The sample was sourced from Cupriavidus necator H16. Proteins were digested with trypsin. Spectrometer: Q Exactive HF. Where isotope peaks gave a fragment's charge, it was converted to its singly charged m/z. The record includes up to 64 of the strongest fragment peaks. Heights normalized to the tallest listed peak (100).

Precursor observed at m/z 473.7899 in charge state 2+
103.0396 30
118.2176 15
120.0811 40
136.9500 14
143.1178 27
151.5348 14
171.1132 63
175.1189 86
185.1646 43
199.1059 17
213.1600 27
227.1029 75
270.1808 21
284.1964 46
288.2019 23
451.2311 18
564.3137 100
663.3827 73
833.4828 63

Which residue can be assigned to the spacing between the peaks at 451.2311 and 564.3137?
The interval measures 113.0826 and matches leucine or isoleucine (L/I), residue mass 113.0841.

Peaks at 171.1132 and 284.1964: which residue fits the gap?
That is a gap of 113.0832, so it matches leucine or isoleucine (L/I) (residue mass 113.0841).

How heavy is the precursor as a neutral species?
945.565 Da, the result of (m/z minus 1.00728) times 2.

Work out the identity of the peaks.
175.1189 is y1 +R; 451.2311 is y3 +FE; 564.3137 is y4 +L; 663.3827 is y5 +V; 833.4828 is y7 +GL; 171.1132 is b2 +LG; 284.1964 is b3 +L; 143.1178 is a2; 185.1646 is internal-LV-CO; 213.1600 is internal-LV; 270.1808 is internal-GLV; 120.0811 is imm F

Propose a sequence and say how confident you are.
LGLVLFER, probability 0.99

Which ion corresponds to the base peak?
The m/z 564.3137 peak is y4, meaning the last 4 residues (LFER), charge 1+.

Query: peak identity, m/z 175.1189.
The identity of the m/z 175.1189 peak is y1: the last residue (R), charge 1+.